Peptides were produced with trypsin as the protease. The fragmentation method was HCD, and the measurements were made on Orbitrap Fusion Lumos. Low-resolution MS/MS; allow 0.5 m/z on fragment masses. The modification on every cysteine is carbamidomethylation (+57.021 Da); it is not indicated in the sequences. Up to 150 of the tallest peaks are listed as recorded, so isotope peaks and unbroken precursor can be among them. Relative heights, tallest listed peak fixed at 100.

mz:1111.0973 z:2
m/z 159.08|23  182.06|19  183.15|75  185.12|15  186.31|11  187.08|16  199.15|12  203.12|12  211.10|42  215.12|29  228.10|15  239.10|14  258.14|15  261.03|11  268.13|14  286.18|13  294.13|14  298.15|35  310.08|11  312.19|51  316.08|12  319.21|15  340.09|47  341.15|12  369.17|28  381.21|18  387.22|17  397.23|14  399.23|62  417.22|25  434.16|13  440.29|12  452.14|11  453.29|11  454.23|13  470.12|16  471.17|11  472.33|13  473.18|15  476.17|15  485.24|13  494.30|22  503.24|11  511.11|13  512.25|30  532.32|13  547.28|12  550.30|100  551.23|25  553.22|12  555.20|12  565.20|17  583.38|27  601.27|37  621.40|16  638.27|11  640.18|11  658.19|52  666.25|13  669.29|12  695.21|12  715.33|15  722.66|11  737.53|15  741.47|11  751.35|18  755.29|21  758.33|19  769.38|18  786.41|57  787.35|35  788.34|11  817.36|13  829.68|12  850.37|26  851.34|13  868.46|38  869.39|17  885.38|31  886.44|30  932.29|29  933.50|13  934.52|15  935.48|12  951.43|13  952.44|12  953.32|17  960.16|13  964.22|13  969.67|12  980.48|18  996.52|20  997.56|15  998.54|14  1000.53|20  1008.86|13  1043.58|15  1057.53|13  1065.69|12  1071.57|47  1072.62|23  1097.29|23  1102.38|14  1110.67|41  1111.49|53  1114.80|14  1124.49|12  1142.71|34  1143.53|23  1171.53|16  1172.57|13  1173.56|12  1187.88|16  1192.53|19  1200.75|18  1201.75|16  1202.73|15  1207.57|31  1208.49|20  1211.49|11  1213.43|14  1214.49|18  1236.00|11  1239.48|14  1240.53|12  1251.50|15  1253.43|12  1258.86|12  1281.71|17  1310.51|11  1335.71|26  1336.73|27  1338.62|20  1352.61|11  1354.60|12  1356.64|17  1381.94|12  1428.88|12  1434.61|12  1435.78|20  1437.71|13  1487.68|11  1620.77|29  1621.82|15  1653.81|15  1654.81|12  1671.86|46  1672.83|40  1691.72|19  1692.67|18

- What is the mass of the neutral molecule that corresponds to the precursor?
  2220.180 Da, where the mass equals 2 times (m/z − 1.00728).

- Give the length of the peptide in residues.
  Number of residues: 21.

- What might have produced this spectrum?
  1) TTITIAWVKPLFDGGAPITGY, secure

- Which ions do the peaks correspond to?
  immonium W at 159.08 | y1 at 182.06 | b2-H2O at 185.12 | b2 at 203.12 | y2 at 239.10 | b3-H2O at 298.15 | b3 at 316.08 | y3 at 340.09 | b4-H2O at 399.23 | b4 at 417.22 | b5-H2O at 512.25 | y5 at 550.30 | y5 isotope at 551.23 | b6-H2O at 583.38 | b6 at 601.27 | y6 at 621.40 | b7-H2O at 769.38 | y9 at 850.37 | y9 isotope at 851.34 | b8-H2O at 868.46 | b8-H2O isotope at 869.39 | b17^2 at 885.38 | b8 at 886.44 | b9-H2O at 996.52 | y12 at 1207.57 | y12 isotope at 1208.49 | y13 at 1335.71 | y13 isotope at 1336.73 | y14 at 1434.61 | y15 at 1620.77 | y15 isotope at 1621.82 | b16-H2O at 1653.81 | b16 at 1671.86 | b16 isotope at 1672.83

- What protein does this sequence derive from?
  Titin (TTN, Q8WZ42), residues 27025 to 27045.